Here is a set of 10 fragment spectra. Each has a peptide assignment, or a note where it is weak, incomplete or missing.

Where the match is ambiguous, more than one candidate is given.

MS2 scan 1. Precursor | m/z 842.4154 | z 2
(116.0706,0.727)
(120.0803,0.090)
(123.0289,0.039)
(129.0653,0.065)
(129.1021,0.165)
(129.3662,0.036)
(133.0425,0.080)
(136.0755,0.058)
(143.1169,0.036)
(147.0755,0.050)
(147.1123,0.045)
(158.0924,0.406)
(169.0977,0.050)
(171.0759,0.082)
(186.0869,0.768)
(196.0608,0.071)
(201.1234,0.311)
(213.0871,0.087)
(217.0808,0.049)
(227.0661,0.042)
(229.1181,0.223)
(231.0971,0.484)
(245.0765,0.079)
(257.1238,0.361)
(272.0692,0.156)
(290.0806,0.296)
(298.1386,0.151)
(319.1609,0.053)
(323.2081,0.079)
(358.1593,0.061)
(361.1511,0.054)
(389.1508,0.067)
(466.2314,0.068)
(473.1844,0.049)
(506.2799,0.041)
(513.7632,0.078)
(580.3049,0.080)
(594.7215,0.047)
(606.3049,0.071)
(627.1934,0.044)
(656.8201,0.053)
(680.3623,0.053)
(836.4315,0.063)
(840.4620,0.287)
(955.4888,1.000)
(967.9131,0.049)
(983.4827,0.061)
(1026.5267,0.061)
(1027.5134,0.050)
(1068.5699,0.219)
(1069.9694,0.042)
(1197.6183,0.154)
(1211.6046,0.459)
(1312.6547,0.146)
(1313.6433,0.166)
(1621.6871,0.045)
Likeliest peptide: [Carbamidomethyl]-GAAPPKQEFLDIEDP
Estimated confidence: moderate
Marked peaks: 116.0706 [y1]; 120.0803 [immonium F]; 158.0924 [a2]; 169.0977 [internal AP]; 186.0869 [b2]; 201.1234 [internal LD-CO]; 213.0871 [y2-H2O]; 217.0808 [internal ED-CO]; 227.0661 [internal ED-H2O]; 229.1181 [internal LD]; 231.0971 [y2]; 245.0765 [internal ED]; 257.1238 [b3]; 323.2081 [internal PPK]; 358.1593 [internal DIE]; 473.1844 [internal DIED]; 580.3049 [internal PPKQE]; 606.3049 [b11++]; 656.8201 [y11-H2O++]; 836.4315 [b8]; 1211.6046 [b11]

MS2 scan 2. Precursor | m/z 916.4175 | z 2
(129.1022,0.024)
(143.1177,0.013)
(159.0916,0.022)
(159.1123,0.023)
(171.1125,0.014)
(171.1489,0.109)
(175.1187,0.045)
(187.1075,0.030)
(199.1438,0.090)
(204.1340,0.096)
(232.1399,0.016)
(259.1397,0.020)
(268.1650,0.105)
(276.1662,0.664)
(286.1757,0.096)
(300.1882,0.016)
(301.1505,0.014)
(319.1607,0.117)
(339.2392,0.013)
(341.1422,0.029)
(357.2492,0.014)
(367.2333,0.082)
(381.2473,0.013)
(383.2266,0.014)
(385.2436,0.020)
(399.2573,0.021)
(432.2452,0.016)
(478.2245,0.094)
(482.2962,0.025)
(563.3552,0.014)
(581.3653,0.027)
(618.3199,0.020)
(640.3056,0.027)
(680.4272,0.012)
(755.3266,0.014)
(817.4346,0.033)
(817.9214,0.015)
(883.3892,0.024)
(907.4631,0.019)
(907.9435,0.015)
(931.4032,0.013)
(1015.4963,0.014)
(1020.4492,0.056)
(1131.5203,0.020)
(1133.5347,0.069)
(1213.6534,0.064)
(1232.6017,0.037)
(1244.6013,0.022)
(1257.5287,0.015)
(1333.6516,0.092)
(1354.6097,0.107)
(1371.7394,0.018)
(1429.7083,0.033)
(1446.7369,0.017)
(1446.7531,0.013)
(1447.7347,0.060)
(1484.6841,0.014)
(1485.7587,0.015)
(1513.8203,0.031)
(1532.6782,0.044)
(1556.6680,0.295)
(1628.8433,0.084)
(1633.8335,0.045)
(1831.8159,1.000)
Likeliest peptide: no reliable match

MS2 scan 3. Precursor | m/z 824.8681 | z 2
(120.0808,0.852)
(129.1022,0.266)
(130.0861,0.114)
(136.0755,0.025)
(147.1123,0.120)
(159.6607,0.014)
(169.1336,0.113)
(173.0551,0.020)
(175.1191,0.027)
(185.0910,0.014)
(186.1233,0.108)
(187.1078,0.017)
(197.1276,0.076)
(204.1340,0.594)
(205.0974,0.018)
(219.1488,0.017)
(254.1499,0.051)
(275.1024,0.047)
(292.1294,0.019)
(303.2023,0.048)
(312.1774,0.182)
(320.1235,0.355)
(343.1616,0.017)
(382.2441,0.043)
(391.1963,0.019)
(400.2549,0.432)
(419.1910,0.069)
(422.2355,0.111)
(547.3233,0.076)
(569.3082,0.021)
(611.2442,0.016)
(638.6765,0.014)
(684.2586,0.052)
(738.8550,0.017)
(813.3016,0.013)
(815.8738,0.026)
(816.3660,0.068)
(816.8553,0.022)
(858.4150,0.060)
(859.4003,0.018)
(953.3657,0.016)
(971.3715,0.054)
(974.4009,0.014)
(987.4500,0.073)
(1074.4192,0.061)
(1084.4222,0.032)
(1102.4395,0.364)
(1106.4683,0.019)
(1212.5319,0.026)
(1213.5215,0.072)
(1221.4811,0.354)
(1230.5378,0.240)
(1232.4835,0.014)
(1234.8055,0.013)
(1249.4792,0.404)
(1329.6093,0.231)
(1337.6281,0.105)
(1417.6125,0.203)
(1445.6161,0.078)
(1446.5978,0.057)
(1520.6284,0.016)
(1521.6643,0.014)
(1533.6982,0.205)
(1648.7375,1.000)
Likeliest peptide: DGFVQDEGTMFPVGK, carrying a sodium ion in place of a proton (+21.982 Da) at an undetermined site
Estimated confidence: high
Marked peaks: 120.0808 [immonium F]; 129.1022 [y1-H2O]; 130.0861 [y1-NH3]; 147.1123 [y1]; 169.1336 [internal PV-CO]; 173.0551 [b2]; 186.1233 [y2-H2O]; 187.1078 [y2-NH3]; 197.1276 [internal PV]; 204.1340 [y2]; 205.0974 [internal GF]; 254.1499 [internal PVG]; 292.1294 [a3]; 303.2023 [y3]; 320.1235 [b3]; 382.2441 [y4-H2O]; 391.1963 [a4]; 400.2549 [y4]; 419.1910 [b4]; 547.3233 [y5]; 684.2586 [b6]; 813.3016 [b7]; 953.3657 [b9-H2O]; 971.3715 [b9]; 1212.5319 [y11-H2O]; 1213.5215 [y11-NH3]; 1221.4811 [a11]; 1230.5378 [y11]; 1249.4792 [b11]; 1329.6093 [y12]; 1533.6982 [y14]

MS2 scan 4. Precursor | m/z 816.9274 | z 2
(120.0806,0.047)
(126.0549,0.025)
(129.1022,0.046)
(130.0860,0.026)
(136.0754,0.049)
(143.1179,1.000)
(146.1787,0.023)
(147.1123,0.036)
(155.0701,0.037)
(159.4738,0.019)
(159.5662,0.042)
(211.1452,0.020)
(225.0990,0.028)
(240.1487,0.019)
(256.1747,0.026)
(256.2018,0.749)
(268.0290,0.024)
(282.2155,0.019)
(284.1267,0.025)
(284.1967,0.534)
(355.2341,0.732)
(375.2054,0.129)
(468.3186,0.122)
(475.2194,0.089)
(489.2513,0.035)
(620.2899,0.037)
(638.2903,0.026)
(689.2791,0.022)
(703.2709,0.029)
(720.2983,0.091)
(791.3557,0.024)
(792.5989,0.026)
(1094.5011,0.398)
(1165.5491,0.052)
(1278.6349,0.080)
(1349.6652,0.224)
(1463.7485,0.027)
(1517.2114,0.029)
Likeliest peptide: [Carbamidomethyl]-ILALAPTFEMNPMK
Estimated confidence: moderate
Marked peaks: 120.0806 [immonium F]; 129.1022 [y1-H2O]; 130.0860 [y1-NH3]; 143.1179 [a1]; 147.1123 [y1]; 256.2018 [a2]; 284.1967 [b2]; 355.2341 [b3]; 375.2054 [y3]; 468.3186 [b4]; 475.2194 [internal PTFE]; 489.2513 [y4]; 620.2899 [y5]; 720.2983 [internal PTFEMN]; 1094.5011 [y9]; 1165.5491 [y10]; 1278.6349 [y11]; 1349.6652 [y12]

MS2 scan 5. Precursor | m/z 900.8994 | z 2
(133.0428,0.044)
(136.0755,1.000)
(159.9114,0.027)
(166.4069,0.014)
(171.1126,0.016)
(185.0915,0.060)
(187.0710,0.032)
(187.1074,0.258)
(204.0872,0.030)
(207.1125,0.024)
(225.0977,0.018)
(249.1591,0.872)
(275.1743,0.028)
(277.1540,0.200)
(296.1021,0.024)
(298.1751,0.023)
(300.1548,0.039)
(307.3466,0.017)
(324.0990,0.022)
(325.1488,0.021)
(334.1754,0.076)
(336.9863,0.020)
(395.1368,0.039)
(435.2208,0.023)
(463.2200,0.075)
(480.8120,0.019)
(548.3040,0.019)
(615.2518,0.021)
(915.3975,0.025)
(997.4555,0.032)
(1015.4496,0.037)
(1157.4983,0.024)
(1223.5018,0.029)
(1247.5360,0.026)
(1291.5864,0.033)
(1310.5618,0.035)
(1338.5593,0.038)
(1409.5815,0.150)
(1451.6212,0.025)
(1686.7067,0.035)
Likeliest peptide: YIGELDQSHFTC[Carbamidomethyl]YAP
Estimated confidence: moderate
Marked peaks: 133.0428 [immonium C(cam)]; 136.0755 [immonium Y]; 171.1126 [internal IG]; 187.0710 [internal GE]; 187.1074 [y2]; 225.0977 [internal SH]; 249.1591 [a2]; 277.1540 [b2]; 300.1548 [internal IGE]; 324.0990 [internal C[Carbamidomethyl]Y]; 334.1754 [b3]; 395.1368 [internal C[Carbamidomethyl]YA]; 435.2208 [a4]; 463.2200 [b4]; 1291.5864 [b11]; 1451.6212 [b12]

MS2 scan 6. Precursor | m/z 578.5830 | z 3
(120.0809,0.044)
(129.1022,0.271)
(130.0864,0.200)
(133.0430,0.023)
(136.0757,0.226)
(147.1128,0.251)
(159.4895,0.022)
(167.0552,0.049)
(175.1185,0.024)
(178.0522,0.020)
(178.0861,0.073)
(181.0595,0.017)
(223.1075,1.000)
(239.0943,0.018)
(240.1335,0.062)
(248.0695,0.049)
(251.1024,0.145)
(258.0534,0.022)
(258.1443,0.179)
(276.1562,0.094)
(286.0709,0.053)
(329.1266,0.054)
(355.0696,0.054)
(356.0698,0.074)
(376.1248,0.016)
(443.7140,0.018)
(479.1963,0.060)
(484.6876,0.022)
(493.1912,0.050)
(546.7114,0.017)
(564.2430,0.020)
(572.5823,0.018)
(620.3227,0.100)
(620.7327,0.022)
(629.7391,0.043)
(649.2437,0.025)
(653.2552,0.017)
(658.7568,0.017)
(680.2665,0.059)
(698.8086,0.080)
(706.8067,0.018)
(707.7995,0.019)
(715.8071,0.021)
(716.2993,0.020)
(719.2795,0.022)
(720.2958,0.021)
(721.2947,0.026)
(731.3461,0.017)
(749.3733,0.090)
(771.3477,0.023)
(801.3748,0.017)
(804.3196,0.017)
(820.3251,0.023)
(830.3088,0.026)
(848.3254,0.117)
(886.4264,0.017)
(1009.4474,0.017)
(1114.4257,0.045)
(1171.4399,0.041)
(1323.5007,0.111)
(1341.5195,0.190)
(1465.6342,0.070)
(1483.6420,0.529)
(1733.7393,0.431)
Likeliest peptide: unknown

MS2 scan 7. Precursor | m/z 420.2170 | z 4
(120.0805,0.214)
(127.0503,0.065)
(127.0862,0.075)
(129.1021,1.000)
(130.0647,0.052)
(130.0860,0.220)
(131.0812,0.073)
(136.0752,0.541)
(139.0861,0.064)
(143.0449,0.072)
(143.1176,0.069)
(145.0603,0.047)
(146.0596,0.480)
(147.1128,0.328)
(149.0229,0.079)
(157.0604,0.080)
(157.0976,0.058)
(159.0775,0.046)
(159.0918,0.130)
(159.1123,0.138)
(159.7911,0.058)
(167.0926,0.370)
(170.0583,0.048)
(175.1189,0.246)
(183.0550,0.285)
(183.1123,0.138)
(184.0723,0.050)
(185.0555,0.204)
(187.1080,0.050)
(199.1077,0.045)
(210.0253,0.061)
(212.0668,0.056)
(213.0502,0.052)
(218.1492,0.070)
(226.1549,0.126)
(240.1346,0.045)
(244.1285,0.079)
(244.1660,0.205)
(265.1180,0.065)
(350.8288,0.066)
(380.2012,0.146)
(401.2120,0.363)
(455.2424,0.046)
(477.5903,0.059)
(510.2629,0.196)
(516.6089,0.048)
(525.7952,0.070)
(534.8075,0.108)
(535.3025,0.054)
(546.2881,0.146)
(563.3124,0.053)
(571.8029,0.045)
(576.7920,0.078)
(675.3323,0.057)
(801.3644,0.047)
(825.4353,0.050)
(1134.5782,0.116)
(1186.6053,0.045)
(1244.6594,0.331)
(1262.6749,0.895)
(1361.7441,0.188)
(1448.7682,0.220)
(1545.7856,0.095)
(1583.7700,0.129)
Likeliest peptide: DNSVHWERPQK[Carbamidomethyl]PK
Estimated confidence: very low
Alternative assignments: DNSVHWE[Carbamidomethyl]RPQKPK - very low; DNSVH[Carbamidomethyl]WERPQKPK - very low
Too few site-determining ions to place the modification firmly.
Marked peaks, assuming the first: 129.1021 [y1-H2O]; 130.0860 [y1-NH3]; 147.1128 [y1]; 159.0918 [immonium W]; 212.0668 [b2-H2O]; 213.0502 [b2-NH3]; 226.1549 [y2-H2O]; 244.1660 [y2]; 563.3124 [y8++]; 1244.6594 [y9-H2O]; 1262.6749 [y9]; 1361.7441 [y10]; 1448.7682 [y11]; 1545.7856 [y12-NH3]

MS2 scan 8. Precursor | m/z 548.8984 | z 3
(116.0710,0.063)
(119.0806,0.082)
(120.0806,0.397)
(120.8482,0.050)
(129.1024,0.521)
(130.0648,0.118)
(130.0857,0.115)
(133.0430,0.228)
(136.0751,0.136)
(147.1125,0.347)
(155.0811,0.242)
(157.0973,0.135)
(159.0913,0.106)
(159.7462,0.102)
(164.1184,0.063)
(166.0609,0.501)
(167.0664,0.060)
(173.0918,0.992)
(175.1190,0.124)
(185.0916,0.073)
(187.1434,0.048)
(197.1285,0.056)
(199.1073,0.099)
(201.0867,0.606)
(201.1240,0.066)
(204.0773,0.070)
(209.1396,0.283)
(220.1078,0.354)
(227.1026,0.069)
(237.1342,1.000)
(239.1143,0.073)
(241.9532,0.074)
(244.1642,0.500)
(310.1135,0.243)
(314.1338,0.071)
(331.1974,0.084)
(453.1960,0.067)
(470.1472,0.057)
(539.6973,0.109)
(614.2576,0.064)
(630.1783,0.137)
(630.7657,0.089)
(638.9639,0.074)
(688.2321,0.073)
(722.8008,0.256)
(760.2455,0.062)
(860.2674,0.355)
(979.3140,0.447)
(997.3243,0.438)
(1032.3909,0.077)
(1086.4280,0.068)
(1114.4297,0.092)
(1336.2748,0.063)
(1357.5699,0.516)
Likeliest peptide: AESPEVC[Carbamidomethyl]FNEESPK + a sodium ion in place of a proton (+21.982 Da) (site open)
Estimated confidence: high
Marked peaks: 120.0806 [immonium F]; 129.1024 [y1-H2O]; 130.0857 [y1-NH3]; 133.0430 [immonium C(cam)]; 147.1125 [y1]; 157.0973 [y3-H2O++]; 173.0918 [a2]; 201.0867 [b2]; 244.1642 [y2]; 314.1338 [internal ESP]; 331.1974 [y3]; 453.1960 [y11+++]; 630.7657 [y10++]; 722.8008 [y12++]; 1032.3909 [y8]; 1114.4297 [y9-NH3]; 1357.5699 [y11]

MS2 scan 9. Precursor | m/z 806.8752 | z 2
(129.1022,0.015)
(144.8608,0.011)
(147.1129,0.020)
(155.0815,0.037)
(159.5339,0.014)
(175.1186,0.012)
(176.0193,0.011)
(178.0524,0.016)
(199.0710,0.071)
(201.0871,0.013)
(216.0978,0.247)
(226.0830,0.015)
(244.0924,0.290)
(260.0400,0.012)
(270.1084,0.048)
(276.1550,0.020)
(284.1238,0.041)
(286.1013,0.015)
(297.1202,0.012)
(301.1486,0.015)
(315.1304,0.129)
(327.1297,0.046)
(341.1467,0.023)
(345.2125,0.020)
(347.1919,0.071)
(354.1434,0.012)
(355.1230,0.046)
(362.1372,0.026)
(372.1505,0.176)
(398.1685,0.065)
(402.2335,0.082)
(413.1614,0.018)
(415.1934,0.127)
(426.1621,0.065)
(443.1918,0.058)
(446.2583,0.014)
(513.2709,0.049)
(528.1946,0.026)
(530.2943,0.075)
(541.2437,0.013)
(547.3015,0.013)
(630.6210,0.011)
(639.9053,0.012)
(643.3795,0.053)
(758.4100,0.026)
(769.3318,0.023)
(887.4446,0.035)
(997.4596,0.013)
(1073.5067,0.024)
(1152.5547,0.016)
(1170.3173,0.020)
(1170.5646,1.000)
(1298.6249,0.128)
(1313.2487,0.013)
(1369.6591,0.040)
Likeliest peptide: GE[Carbamidomethyl]AGAPGEEDIQGPTK
Estimated confidence: low
Alternative assignments: [Carbamidomethyl]-GEAGAPGEEDIQGPTK - very low
Too few site-determining ions to place the modification firmly.
Marked peaks, assuming the first: 129.1022 [y1-H2O]; 147.1129 [y1]; 155.0815 [internal PG]; 216.0978 [a2]; 226.0830 [b2-H2O]; 244.0924 [b2]; 284.1238 [internal PGE]; 297.1202 [b3-H2O]; 315.1304 [b3]; 345.2125 [y3]; 354.1434 [b4-H2O]; 372.1505 [b4]; 402.2335 [y4]; 415.1934 [a5]; 443.1918 [b5]; 513.2709 [y5-NH3]; 528.1946 [internal PGEED]; 530.2943 [y5]; 643.3795 [y6]; 758.4100 [y7]; 887.4446 [y8]; 1073.5067 [y10]; 1152.5547 [y11-H2O]; 1170.5646 [y11]; 1298.6249 [y13]; 1369.6591 [y14]

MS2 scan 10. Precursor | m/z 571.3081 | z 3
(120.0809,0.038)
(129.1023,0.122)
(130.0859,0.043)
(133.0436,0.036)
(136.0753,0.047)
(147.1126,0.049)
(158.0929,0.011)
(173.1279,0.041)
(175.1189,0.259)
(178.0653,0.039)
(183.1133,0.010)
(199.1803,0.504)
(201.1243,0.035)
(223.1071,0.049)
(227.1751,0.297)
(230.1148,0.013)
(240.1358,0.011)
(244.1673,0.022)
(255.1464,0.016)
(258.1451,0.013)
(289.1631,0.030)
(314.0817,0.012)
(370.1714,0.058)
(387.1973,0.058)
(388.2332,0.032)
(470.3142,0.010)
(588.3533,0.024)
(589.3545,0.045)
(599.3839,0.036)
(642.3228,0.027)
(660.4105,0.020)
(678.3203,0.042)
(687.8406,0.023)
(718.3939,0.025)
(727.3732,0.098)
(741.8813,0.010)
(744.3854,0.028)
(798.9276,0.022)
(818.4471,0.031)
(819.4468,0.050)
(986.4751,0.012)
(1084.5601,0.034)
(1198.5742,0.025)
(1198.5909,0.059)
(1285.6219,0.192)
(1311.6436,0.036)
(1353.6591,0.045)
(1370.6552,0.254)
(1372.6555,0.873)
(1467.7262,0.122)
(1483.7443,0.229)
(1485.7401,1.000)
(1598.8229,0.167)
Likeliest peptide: unidentified

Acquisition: organism=Homo sapiens. Peptides were generated by digestion with trypsin. Instrument used: Q Exactive. The peak lists were processed by MaxQuant, which moves fragments of known charge to their 1+ m/z.